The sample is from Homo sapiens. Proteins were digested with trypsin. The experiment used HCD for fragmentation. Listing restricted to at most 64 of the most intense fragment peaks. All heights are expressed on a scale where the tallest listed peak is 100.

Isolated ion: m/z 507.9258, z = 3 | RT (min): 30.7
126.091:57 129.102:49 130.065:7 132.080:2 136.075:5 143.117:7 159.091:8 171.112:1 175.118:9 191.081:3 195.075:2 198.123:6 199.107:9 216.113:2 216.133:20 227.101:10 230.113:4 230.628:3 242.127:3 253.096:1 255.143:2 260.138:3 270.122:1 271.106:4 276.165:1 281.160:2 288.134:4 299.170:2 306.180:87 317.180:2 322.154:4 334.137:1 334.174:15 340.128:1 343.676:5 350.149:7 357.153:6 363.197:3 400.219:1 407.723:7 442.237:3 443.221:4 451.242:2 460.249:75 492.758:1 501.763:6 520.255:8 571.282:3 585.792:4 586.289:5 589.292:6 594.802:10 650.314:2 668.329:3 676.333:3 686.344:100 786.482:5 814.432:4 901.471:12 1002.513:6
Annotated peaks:
  175.118 y1 +R
  276.165 y2 +T
  363.197 y3 +S
  460.249 y4 +P
  230.628 y4++
  589.292 y5 +E
  686.344 y6 +P
  343.676 y6++
  814.432 y7 +K
  407.723 y7++
  901.471 y8 +S
  451.242 y8++
  1002.513 y9 +T
  501.763 y9++
  594.802 y10++ +W
  676.333 y11++ +Y
  171.112 b1 +[Acetyl]-K
  334.174 b2 +Y
  520.255 b3 +W
  442.237 y4-H2O
  443.221 y4-NH3
  571.282 y5-H2O
  668.329 y6-H2O
  492.758 y9-H2O++
  585.792 y10-H2O++
  586.289 y10-NH3++
  143.117 a1
  306.180 a2
  198.123 SK-H2O internal
  199.107 PE-CO internal
  216.133 SK internal
  227.101 PE internal
  260.138 WT-CO internal
  270.122 WT-H2O internal
  288.134 WT internal
  299.170 TSK-H2O internal
  317.180 TSK internal
  322.154 YW-CO internal
  350.149 YW internal
  136.075 imm Y
  159.091 imm W
First choice: [Acetyl]-KYWTSKPEPSTR
Posterior probability: 0.98
Intensity explained: 75%
Precursor neutral mass: 1520.756 Da
Order not fixed by the main ion series: none